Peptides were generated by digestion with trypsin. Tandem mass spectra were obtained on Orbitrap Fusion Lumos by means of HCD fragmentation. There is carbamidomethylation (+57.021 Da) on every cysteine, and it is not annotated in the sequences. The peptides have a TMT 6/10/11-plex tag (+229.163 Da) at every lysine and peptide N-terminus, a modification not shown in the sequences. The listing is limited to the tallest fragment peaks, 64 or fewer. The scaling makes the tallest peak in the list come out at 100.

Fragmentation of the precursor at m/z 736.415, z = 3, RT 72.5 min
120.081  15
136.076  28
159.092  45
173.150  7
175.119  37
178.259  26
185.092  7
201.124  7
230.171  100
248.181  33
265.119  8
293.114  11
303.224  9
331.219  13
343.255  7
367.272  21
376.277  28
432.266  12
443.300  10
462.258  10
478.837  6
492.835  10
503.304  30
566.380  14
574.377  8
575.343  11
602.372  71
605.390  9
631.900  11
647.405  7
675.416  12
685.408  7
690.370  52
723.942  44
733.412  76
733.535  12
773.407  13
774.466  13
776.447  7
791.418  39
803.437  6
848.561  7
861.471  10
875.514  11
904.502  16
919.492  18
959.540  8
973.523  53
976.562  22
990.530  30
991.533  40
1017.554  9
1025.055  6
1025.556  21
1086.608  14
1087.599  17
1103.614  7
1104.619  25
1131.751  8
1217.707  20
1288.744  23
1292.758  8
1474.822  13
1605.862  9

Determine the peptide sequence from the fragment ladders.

With a charge of 3+, the precursor at m/z 736.415 amounts to 2206.223 Da as a neutral molecule.

The y series goes from the C-terminus, and its starting value is water plus a proton (19.018):
y1 175.119: +156.101 = R
y3 647.405: +472.286 = a gap that could be D + K(+229.16)
y4 776.447: +129.042 = E
y5 875.514: +99.067 = V
y6 976.562: +101.048 = T
y7 1104.619: +128.057 = Q
y8 1217.707: +113.088 = L/I
y9 1288.744: +71.037 = A
y10 1474.822: +186.078 = W
y11 1605.862: +131.040 = M
Difference between MH+ and the last y ion: 601.37 = a stretch of undetermined residues

b series, reading in from the N-terminus, initial value a proton (1.007):
b1 331.219: +330.212 = T with the terminal +229.16
b2 432.266: +101.047 = T
b3 503.304: +71.038 = A
b4 602.372: +99.068 = V
b5 733.412: +131.040 = M
b6 919.492: +186.080 = W
b7 990.530: +71.038 = A
b8 1103.614: +113.084 = L/I

Combined: TTAVMWALQTVE<gap 472.286>R. These steps give only the mass of each gap. Any L could be I.

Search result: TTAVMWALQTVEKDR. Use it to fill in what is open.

472.286: K[+229.1629]D, 472.285 by calculation
Peptide mass: 2206.219 Da (calculated).

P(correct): 99%
Explained peaks: 175.12 -> y1 +R, 647.41 -> y3 +KD, 776.45 -> y4 +E, 875.51 -> y5 +V, 976.56 -> y6 +T, 1104.62 -> y7 +Q, 1217.71 -> y8 +L, 1288.74 -> y9 +A, 1474.82 -> y10 +W, 1605.86 -> y11 +M, 803.44 -> y11 2+, 331.22 -> b1 +T, 432.27 -> b2 +T, 503.30 -> b3 +A, 602.37 -> b4 +V, 733.41 -> b5 +M, 919.49 -> b6 +W, 990.53 -> b7 +A, 1103.61 -> b8 +L, 959.54 -> b13 2+, 1086.61 -> y7-H2O, 1087.60 -> y7-NH3, 303.22 -> a1, 574.38 -> a4, 201.12 -> int TV, 159.09 -> imm. W, 230.17 -> intact tag
Probably co-isolated: MTLDTLSIYETPSMGLLDKK/4 at m/z 736.67, with 376.28 -> y1, 462.26 -> b2, 575.34 -> b3, 690.37 -> b4, 733.54 -> y2, 791.42 -> b5, 848.56 -> y3, 904.50 -> b6, 991.53 -> b7, 1131.75 -> y6